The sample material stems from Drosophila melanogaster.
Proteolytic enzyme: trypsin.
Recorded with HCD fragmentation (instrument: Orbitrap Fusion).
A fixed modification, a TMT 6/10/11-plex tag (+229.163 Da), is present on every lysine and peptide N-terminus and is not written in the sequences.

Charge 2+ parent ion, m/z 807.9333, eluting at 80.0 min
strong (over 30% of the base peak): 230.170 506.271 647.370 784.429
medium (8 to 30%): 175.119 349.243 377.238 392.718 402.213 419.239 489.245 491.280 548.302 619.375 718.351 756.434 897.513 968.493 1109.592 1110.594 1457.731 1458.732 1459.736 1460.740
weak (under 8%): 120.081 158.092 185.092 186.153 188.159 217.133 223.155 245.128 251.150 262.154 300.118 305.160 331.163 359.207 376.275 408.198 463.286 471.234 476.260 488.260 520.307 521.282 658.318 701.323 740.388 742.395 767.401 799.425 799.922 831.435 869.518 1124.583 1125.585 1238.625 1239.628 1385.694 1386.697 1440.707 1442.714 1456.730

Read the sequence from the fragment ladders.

The precursor m/z of 807.9333 at charge 2+ translates to a neutral mass of 1613.852 Da.

y series read C-terminus first; origin at water plus a proton (19.018):
y1 175.119: +156.101 = R
y3 419.239: +244.120 = possibly F + P, or L/I + M (order not shown)
y4 506.271: +87.032 = S
y6 718.351: +212.080 = possibly D + P (order not shown)
y7 831.435: +113.084 = L/I
y8 968.493: +137.058 = H
y ion 1124.583: +156.090 = possibly R, or G + V (order not shown)
y ion 1238.625: +114.042 = N
End of the y ladder to MH+: 376.23 = F with the terminal +229.16

Starting from a proton (1.007), the b series reads from the N-terminus:
b1 377.238: +376.231 = F with the terminal +229.16
b2 491.280: +114.042 = N
b3 548.302: +57.022 = G
b4 647.370: +99.068 = V
b5 784.429: +137.059 = H
b6 897.513: +113.084 = L/I
b8 1109.592: +212.079 = possibly D + P (order not shown)

Reading, N- to C-terminus: FNGVHL[212.079]S[244.120]R (unresolved stretches are given as masses). Leu and Ile weigh the same, so both are written L.

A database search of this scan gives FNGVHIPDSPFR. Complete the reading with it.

212.079 = PD (calculated 212.080)
244.120 = PF (calculated 244.121)
Its calculated mass is 1613.852 Da, and the precursor gives 1613.852.

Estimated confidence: near certain, 99%
Fragment annotation:
| m/z | ion |
|---|---|
| 120.081 | Imm-F |
| 158.092 | y_1-NH3 |
| 175.119 | y_1 |
| 185.092 | internal SP |
| 217.133 | internal PF-CO |
| 223.155 | internal HI-CO |
| 230.170 | whole tag |
| 245.128 | internal PF |
| 251.150 | internal HI |
| 300.118 | internal PDS |
| 305.160 | y_2-NH3 |
| 349.243 | a_1 |
| 377.238 | b_1 |
| 402.213 | y_3-NH3 |
| 408.198 | internal NGVH |
| 419.239 | y_3 |
| 463.286 | a_2 |
| 488.260 | y_4-H2O |
| 489.245 | y_4-NH3 |
| 491.280 | b_2 |
| 506.271 | y_4 |
| 520.307 | a_3 |
| 548.302 | b_3 |
| 619.375 | a_4 |
| 647.370 | b_4 |
| 701.323 | y_6-NH3 |
| 718.351 | y_6 |
| 756.434 | a_5 |
| 767.401 | b_5-NH3 |
| 784.429 | b_5 |
| 799.425 | precursor-NH3++ |
| 799.922 | precursor-NH3++ isotope |
| 831.435 | y_7 |
| 869.518 | a_6 |
| 897.513 | b_6 |
| 968.493 | y_8 |
| 1109.592 | b_8 |
| 1110.594 | b_8 isotope |
| 1124.583 | y_10 |
| 1125.585 | y_10 isotope |
| 1238.625 | y_11 |
| 1239.628 | y_11 isotope |